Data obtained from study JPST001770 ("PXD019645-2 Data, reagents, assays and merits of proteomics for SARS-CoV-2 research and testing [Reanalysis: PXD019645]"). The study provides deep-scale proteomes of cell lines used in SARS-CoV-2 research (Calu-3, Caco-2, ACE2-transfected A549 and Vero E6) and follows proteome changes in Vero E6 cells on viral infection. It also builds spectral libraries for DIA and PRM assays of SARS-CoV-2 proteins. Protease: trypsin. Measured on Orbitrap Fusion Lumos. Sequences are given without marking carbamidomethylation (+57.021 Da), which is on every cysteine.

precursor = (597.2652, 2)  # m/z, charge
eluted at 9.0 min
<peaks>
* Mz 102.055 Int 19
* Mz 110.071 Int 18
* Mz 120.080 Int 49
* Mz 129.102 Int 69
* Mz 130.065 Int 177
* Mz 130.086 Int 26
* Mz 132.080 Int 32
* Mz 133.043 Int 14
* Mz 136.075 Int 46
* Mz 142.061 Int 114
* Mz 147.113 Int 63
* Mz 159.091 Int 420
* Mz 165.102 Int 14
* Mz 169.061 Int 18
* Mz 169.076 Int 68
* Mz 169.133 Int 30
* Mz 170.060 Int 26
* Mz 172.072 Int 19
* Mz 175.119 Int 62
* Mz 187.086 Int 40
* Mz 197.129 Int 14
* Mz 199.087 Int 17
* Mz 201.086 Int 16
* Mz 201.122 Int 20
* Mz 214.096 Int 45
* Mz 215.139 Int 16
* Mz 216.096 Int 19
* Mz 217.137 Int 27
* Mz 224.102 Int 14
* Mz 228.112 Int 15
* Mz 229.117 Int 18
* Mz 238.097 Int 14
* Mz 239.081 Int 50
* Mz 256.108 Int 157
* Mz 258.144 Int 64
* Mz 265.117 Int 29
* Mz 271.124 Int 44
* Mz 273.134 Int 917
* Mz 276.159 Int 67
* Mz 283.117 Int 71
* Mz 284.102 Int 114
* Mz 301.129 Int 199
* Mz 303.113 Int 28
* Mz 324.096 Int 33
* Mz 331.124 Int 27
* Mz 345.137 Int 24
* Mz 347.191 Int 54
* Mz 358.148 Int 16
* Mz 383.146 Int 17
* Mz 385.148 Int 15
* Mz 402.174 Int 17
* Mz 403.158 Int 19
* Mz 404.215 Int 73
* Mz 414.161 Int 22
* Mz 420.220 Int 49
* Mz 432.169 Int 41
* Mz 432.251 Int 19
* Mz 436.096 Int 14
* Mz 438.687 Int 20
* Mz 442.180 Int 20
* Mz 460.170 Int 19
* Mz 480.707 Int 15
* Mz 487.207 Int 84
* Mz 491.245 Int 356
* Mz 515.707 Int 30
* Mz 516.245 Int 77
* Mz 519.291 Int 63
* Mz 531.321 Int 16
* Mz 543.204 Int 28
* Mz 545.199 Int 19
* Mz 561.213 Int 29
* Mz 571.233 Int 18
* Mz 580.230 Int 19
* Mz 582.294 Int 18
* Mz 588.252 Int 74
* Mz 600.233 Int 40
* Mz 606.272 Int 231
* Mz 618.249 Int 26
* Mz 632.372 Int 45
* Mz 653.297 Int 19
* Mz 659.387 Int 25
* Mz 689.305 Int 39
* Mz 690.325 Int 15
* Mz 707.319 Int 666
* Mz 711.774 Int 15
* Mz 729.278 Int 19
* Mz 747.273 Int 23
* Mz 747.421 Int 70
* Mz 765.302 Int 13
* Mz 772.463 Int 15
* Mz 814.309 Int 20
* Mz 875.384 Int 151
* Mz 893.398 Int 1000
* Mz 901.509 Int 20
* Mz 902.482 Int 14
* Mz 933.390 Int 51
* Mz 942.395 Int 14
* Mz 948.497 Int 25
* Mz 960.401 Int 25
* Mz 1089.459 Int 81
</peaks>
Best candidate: NWWTDSGAEK [very high]
Modifications: none; Chemical formula: C53H72N14O18; Precursor error: +0.8 ppm; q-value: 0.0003; Order taken from the database: N1-W2, A8-E9
Ions assigned: 102.06 is E immonium, 129.10 is y(1)-H2O, 130.09 is y(1)-NH3, 147.11 is y(1), 159.09 is W immonium, 201.09 is int AE, 216.10 is int SGA, 258.14 is y(2)-H2O, 273.13 is a(2), 283.12 is b(2)-H2O, 284.10 is b(2)-NH3, 301.13 is b(2), 331.12 is int DSGA, 345.14 is int SGAE, 347.19 is y(3), 385.15 is int WTD-H2O, 403.16 is int WTD, 404.22 is y(4), 438.69 is y(8)-NH3++, 487.21 is b(3), 491.25 is y(5), 571.23 is b(4)-NH3, 588.25 is b(4), 606.27 is y(6), 689.31 is y(7)-H2O, 707.32 is y(7), 875.38 is y(8)-H2O, 893.40 is y(8)